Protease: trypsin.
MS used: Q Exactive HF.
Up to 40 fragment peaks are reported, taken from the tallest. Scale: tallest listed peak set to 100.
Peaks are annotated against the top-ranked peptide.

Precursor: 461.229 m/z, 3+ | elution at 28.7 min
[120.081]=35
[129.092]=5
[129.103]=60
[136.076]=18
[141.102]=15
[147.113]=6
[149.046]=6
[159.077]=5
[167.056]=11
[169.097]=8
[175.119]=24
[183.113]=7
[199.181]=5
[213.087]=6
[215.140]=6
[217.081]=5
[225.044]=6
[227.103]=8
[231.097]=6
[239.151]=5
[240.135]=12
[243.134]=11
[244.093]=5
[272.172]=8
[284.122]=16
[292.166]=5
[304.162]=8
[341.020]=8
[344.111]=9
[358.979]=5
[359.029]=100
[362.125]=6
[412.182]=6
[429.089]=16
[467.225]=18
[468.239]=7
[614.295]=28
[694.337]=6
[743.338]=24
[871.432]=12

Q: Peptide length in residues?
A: Peptide length = 11 residues.

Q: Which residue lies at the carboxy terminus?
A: R (arginine).

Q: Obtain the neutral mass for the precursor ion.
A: Subtract 1.00728 from the m/z and multiply the result by 3: 1380.665 Da.

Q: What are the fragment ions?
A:
120.081 immonium F
614.295 y4
175.119 y1
743.338 y5
136.076 immonium Y
467.225 y3
284.122 int(PAD)
871.432 y6
304.162 y2
412.182 int(PADQ)

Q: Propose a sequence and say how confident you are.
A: {"VPADQKEFYER": "99%"}

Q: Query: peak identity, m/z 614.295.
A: The signal at m/z 614.295 corresponds to y4, namely the last 4 residues (FYER), charge 1+.